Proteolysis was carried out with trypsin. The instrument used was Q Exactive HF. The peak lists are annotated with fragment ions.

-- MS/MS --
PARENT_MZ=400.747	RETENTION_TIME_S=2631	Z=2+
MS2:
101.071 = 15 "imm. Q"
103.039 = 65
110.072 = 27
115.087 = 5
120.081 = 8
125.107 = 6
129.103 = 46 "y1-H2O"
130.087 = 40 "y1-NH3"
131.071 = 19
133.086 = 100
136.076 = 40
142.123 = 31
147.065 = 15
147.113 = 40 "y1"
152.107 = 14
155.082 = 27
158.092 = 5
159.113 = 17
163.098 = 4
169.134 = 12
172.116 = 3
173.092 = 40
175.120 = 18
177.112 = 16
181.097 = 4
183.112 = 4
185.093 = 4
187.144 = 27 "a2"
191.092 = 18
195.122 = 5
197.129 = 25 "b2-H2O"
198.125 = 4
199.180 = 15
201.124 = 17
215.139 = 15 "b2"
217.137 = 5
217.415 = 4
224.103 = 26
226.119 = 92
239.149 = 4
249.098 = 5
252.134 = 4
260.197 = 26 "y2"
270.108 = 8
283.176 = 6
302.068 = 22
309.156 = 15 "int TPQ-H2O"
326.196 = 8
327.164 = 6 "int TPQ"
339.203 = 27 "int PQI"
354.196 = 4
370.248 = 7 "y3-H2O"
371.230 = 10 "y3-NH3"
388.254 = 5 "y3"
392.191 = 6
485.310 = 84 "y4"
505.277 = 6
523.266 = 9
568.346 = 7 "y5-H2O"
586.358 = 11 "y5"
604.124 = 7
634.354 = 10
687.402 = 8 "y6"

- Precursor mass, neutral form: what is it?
  799.479 Da. Working: subtract the proton mass 1.00728 from the m/z, then multiply by 2.

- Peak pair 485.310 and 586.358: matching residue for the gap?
  Observed difference: 101.048. Matching residue: threonine (T). Residue mass: 101.048.

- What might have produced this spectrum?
  LTTPQIK [very strong]

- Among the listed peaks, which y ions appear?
  y1, y2, y3, y4, y5 and y6.

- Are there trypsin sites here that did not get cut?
  None present.

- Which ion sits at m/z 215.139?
  The identity of the m/z 215.139 peak is b2: the first 2 residues (LT), charge 1+.